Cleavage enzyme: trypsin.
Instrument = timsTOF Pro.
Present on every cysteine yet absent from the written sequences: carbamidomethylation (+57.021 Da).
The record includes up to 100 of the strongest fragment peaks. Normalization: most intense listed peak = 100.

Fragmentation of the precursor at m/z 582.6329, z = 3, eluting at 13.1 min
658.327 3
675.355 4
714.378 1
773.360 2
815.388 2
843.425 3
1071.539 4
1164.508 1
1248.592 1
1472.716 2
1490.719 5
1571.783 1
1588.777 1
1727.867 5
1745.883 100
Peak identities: 658.327 = y5-NH3, 675.355 = y5, 714.378 = b6, 773.360 = y6-NH3, 843.425 = b7, 1071.539 = b9, 1248.592 = y10, 1472.716 = y12-H2O, 1490.719 = y12, 1571.783 = b13, 1745.883 = precursor
Call: VRELESELDSEQRR
Confidence: highly likely, 90%
Formula: C70H120N24O28; Explained intensity: 93%; Backbone bonds with an ion: 6 of 13; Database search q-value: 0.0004; Observed mass: 1744.877 Da